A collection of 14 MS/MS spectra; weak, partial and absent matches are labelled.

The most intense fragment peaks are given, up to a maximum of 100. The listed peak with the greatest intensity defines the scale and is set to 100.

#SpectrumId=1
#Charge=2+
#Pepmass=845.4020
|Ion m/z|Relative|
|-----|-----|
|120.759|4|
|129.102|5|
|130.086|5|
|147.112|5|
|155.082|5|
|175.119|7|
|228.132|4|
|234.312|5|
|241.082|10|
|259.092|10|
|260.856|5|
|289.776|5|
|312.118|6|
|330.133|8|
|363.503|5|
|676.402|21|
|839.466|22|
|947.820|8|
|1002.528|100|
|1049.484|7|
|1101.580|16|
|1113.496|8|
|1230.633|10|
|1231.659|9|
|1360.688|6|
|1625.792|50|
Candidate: EAEEEVYYSTTVLR via the M+1 peak (confidence 95%)
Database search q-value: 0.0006
Species: Trichoplusia ni
Measured neutral mass: 1688.789 Da (M+1 peak)
Identified fragments: 175.119 = y1 | 241.082 = internal EE-18 | 259.092 = internal EE | 312.118 = b3-18 | 330.133 = b3 | 676.402 = y6 | 839.466 = y7 | 1002.528 = y8 | 1230.633 = y10

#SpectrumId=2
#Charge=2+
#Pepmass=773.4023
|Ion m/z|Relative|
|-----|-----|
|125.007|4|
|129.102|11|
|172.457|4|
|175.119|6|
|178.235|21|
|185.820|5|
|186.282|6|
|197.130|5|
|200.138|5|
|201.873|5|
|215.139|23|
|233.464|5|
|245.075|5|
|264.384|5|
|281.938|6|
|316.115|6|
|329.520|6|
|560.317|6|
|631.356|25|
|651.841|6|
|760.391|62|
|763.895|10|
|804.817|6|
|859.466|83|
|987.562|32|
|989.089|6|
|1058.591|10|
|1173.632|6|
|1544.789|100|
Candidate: ELEDAKVEASLNAR via the M+1 peak (confidence 99%)
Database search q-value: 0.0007
Species: Trichoplusia ni
Measured neutral mass: 1544.790 Da (M+1 peak)
Identified fragments: 175.119 = y1 | 200.138 = internal AK | 215.139 = a2 | 245.075 = internal ED | 316.115 = internal EDA | 560.317 = y5 | 631.356 = y6 | 651.841 = y12(2+) | 760.391 = y7 | 763.895 = parent-18(2+) | 859.466 = y8 | 987.562 = y9 | 1058.591 = y10 | 1173.632 = y11 | 1544.789 = parent

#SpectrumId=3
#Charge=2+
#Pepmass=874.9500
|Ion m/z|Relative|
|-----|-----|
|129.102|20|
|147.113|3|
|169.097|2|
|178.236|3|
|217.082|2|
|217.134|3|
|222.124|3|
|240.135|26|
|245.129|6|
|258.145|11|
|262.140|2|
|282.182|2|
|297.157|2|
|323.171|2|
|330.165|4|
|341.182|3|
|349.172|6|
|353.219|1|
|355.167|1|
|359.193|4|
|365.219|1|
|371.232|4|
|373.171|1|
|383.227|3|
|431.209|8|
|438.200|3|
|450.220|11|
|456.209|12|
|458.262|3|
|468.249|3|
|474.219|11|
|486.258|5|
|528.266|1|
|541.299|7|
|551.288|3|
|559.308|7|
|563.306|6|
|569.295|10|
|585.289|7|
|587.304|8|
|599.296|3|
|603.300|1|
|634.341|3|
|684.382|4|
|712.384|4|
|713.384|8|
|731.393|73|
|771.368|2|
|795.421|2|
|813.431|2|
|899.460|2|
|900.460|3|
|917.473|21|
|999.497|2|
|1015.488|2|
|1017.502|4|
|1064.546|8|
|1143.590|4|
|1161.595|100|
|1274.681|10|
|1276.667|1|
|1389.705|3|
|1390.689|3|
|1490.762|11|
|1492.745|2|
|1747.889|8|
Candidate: EKTDLPFWPALTSDK via the M+1 peak (confidence 99%)
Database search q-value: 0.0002
Species: Trichoplusia ni
Measured neutral mass: 1747.885 Da (M+1 peak)
Identified fragments: 129.102 = y1-18 | 147.113 = y1 | 169.097 = internal PA | 217.082 = internal TD | 217.134 = internal PF-28 | 240.135 = b2-18 | 245.129 = internal PF | 258.145 = b2 | 262.140 = y2 | 282.182 = internal PAL | 330.165 = internal TDL | 341.182 = b3-18 | 349.172 = y3 | 359.193 = b3 | 383.227 = internal PALT | 431.209 = internal PFW | 450.220 = y4 | 456.209 = b4-18 | 458.262 = internal KTDL | 474.219 = b4 | 559.308 = a5 | 563.306 = y5 | 569.295 = b5-18 | 585.289 = internal PALTSD | 587.304 = b5 | 599.296 = internal PFWPA | 634.341 = y6 | 712.384 = internal PFWPAL | 713.384 = y7-18 | 731.393 = y7 | 899.460 = y8-18 | 900.460 = y8-18 M+1 | 917.473 = y8 | 999.497 = b8-18 | 1017.502 = b8 | 1064.546 = y9 | 1143.590 = y10-18 | 1161.595 = y10 | 1274.681 = y11 | 1389.705 = y12 | 1490.762 = y13 | 1747.889 = parent

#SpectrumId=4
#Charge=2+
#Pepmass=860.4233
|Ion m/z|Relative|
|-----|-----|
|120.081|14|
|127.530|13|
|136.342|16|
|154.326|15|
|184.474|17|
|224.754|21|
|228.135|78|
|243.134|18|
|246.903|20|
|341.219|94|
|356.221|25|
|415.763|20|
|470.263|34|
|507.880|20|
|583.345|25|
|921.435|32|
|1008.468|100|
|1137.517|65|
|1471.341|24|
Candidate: [Carbamyl]-ALLELESSASSDEAVR (confidence 40%)
Measured neutral mass: 1718.832 Da
Identified fragments: 228.135 = b2 | 243.134 = internal LE | 341.219 = b3 | 356.221 = internal LLE | 470.263 = b4 | 583.345 = b5 | 921.435 = y9 | 1008.468 = y10 | 1137.517 = y11

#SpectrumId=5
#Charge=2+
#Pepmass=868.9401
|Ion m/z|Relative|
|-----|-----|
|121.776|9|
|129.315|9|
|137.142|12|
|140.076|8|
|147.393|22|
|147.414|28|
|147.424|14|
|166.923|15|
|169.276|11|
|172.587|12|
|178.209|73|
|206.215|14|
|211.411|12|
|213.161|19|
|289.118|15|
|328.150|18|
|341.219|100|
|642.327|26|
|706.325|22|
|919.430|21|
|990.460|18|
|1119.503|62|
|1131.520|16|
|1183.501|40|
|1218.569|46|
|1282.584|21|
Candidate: VIQLVEANYPETM[Oxidation]GR via the M+1 peak (confidence 85%)
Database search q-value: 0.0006
Species: Trichoplusia ni
Measured neutral mass: 1735.866 Da (M+1 peak)
Identified fragments: 213.161 = b2 | 341.219 = b3 | 642.327 = y6-64 | 706.325 = y6 | 919.430 = y8-64 | 1282.584 = y11

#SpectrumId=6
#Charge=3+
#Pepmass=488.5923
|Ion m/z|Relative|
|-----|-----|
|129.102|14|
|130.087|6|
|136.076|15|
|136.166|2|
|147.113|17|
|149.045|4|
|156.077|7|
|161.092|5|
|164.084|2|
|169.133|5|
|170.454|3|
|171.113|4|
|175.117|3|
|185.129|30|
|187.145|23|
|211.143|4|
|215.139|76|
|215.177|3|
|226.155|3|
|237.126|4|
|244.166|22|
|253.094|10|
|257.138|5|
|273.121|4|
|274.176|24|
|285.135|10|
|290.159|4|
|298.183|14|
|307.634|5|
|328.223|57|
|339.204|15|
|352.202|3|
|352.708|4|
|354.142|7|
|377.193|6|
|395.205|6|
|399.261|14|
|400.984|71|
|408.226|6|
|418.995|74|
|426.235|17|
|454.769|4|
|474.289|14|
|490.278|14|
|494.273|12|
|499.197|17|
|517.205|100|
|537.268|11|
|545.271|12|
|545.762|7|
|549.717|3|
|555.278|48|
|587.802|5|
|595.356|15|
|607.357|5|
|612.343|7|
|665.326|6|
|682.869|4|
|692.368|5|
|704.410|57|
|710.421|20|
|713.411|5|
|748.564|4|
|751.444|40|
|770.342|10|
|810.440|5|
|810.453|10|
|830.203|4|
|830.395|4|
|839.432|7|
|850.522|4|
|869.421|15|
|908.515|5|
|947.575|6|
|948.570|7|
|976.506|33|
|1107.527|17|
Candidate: HN[Deamidated]TYPVGVHTLPK (confidence 99%)
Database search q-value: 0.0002
Species: Trichoplusia ni
Measured neutral mass: 1462.755 Da
Identified fragments: 129.102 = y1-18 | 130.087 = y1-17 | 136.076 = Imm-Y | 147.113 = y1 | 226.155 = y2-18 | 244.166 = y2 | 253.094 = b2 | 298.183 = y5(2+) | 307.634 = b5(2+) | 339.204 = y6-17(2+) | 352.202 = internal HTL | 354.142 = b3 | 395.205 = internal GVHT | 474.289 = y9(2+) | 490.278 = internal PVGVH | 499.197 = b4-18 | 517.205 = b4 | 595.356 = y5 | 751.444 = y7 | 770.342 = b7 | 850.522 = y8 | 869.421 = b8 | 947.575 = y9 | 1107.527 = b10

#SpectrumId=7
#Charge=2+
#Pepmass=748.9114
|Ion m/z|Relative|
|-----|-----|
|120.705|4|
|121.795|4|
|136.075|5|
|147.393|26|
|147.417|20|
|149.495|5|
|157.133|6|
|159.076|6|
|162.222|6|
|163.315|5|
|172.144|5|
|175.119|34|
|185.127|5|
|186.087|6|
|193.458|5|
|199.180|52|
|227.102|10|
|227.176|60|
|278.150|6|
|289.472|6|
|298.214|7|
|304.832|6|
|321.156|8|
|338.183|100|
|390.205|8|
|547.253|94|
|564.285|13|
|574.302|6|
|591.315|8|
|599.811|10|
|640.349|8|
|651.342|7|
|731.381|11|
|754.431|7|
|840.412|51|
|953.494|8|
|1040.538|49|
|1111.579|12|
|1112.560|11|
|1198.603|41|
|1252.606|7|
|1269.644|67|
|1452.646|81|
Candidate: ILASASIAEHLAGDK via the M+1 peak (confidence 99%)
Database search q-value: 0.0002
Species: Trichoplusia ni
Measured neutral mass: 1495.808 Da (M+1 peak)
Identified fragments: 157.133 = internal LA-28 | 159.076 = internal AS | 185.127 = internal LA | 199.180 = a2 | 227.176 = b2 | 298.214 = b3 | 390.205 = y4 | 599.811 = y12(2+) | 640.349 = y6 | 840.412 = y8 | 953.494 = y9 | 1040.538 = y10 | 1111.579 = y11 | 1198.603 = y12 | 1252.606 = y13-17 | 1269.644 = y13

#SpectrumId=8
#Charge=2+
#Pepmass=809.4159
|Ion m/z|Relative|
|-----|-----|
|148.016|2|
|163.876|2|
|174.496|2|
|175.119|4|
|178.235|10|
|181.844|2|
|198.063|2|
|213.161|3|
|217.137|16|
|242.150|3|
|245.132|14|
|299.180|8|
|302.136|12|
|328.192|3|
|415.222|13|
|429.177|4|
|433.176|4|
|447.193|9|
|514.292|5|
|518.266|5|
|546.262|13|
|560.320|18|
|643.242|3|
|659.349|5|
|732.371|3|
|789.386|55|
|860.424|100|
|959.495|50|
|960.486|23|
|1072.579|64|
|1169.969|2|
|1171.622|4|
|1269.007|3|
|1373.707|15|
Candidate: MLSDVLVAGGN[Deamidated]SQVAR (confidence 98%)
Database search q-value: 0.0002
Measured neutral mass: 1616.817 Da
Identified fragments: 175.119 = y1 | 213.161 = internal VL | 217.137 = a2 | 245.132 = b2 | 302.136 = internal SDV | 415.222 = internal LSDV | 429.177 = b4-18 | 447.193 = b4 | 518.266 = a5 | 546.262 = b5 | 560.320 = y5 | 659.349 = b6 | 732.371 = y7 | 789.386 = y8 | 860.424 = y9 | 959.495 = y10 | 1072.579 = y11 | 1373.707 = y14

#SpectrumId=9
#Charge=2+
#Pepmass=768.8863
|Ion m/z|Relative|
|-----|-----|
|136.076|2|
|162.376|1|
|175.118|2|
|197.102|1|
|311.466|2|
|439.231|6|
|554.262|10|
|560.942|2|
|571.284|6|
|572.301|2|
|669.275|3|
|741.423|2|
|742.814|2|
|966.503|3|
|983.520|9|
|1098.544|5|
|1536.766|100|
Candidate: GRLEDVVVN[Deamidated]DTYR (confidence 90%)
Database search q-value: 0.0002
Measured neutral mass: 1535.758 Da
Identified fragments: 136.076 = Imm-Y | 175.118 = y1 | 197.102 = b2-17 | 439.231 = y3 | 554.262 = y4 | 571.284 = b5 | 669.275 = y5 | 966.503 = y8 | 983.520 = b9 | 1098.544 = b10 | 1536.766 = parent

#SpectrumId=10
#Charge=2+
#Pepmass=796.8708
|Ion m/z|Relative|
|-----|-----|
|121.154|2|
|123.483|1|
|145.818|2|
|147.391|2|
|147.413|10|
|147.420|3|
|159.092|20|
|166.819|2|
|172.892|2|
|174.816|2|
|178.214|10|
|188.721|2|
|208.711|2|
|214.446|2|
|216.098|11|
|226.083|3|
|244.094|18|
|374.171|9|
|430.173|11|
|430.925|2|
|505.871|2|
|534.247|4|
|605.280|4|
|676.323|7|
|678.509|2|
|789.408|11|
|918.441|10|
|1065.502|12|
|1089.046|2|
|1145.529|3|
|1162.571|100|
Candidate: NEWPFELAAGMNGR via the M+1 peak (confidence 99%)
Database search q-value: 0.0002
Species: Trichoplusia ni
Measured neutral mass: 1591.727 Da (M+1 peak)
Identified fragments: 159.092 = Imm-W | 216.098 = a2 | 226.083 = b2-18 | 244.094 = b2 | 374.171 = internal PFE | 430.173 = b3 | 534.247 = y5 | 605.280 = y6 | 676.323 = y7 | 789.408 = y8 | 918.441 = y9 | 1145.529 = y11-17 | 1162.571 = y11

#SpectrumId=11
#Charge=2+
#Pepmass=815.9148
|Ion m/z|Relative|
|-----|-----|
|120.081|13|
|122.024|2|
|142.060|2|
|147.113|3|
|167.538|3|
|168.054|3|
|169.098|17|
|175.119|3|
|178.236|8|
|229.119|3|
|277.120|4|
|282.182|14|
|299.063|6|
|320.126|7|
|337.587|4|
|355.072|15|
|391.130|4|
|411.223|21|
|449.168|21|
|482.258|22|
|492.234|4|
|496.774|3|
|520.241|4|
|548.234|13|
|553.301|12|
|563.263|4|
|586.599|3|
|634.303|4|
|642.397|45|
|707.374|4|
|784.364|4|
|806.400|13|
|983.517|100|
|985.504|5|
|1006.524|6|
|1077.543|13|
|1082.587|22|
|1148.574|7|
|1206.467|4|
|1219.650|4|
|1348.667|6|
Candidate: DGFEVVPEDPELKR via the M+1 peak (confidence 75%)
Measured neutral mass: 1629.815 Da (M+1 peak)
Identified fragments: 120.081 = Imm-F | 175.119 = y1 | 229.119 = internal EV | 277.120 = internal FE | 320.126 = b3 | 449.168 = b4 | 520.241 = a5 | 548.234 = b5 | 642.397 = y5 | 806.400 = parent-18(2+) | 983.517 = y8 | 1082.587 = y9

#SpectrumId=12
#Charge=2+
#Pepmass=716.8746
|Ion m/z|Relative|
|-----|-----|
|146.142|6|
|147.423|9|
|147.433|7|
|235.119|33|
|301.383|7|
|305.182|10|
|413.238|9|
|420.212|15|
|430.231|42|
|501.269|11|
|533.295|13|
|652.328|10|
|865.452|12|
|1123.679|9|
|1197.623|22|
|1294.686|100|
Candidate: HPPYHSVIAPGEK via the M+1 peak (confidence 90%)
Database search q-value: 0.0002
Species: Trichoplusia ni
Measured neutral mass: 1431.735 Da (M+1 peak)
Identified fragments: 235.119 = b2 | 430.231 = y4 | 501.269 = y5 | 1197.623 = y11 | 1294.686 = y12

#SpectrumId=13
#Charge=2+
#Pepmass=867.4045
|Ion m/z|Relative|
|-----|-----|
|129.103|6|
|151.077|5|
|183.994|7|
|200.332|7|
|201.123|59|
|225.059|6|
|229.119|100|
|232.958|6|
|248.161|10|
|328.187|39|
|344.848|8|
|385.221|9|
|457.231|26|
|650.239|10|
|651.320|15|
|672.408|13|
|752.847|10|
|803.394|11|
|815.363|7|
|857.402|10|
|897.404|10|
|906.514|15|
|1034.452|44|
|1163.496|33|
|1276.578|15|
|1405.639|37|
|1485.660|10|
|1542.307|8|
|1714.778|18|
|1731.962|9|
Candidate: DLVELEHDMHEHTK via the M+1 peak (confidence 99%)
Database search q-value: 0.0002
Species: Trichoplusia ni
Measured neutral mass: 1732.794 Da (M+1 peak)
Identified fragments: 129.103 = y1-18 | 201.123 = a2 | 229.119 = b2 | 248.161 = y2 | 328.187 = b3 | 385.221 = y3 | 457.231 = b4 | 651.320 = y5 | 752.847 = y12(2+) | 897.404 = y7 | 1034.452 = y8 | 1163.496 = y9 | 1276.578 = y10 | 1405.639 = y11 | 1485.660 = b12

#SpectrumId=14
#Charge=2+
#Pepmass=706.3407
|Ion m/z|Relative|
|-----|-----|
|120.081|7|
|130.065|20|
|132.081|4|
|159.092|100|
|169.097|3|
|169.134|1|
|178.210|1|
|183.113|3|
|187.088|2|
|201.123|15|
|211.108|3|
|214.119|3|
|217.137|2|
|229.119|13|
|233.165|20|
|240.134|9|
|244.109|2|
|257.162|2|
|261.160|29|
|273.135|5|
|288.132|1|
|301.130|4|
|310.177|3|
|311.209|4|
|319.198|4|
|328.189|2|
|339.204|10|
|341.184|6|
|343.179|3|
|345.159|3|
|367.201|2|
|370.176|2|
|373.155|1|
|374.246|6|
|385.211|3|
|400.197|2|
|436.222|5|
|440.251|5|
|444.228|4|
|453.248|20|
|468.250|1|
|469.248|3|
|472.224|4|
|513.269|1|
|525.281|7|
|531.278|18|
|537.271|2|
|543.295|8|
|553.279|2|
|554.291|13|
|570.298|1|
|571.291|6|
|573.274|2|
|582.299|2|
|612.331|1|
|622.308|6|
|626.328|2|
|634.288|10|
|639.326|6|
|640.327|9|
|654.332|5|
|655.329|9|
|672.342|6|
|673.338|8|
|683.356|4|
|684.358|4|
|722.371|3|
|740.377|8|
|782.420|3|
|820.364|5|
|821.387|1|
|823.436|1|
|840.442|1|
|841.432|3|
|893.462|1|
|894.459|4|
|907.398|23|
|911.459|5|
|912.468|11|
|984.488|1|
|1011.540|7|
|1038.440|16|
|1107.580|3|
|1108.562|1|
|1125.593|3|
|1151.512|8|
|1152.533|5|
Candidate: LFLMSWCPDTAK (confidence 99%)
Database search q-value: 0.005
Measured neutral mass: 1410.667 Da
Identified fragments: 120.081 = Imm-F | 159.092 = Imm-W | 201.123 = y2-17 | 233.165 = a2 | 261.160 = b2 | 319.198 = y3 | 374.246 = b3 | 513.269 = y5-18 | 531.278 = y5 | 634.288 = y6 | 820.364 = y7 | 907.398 = y8 | 1038.440 = y9

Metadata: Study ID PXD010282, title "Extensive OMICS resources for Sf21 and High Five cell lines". Species in the dataset: Spodoptera frugiperda and Trichoplusia ni. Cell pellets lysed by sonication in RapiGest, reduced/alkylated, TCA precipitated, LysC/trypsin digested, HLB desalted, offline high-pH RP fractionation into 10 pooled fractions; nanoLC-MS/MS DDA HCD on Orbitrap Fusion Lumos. Proteins were cut into peptides with trypsin. Processing: isotope clusters collapsed and converted to charge 1; other peaks left as measured.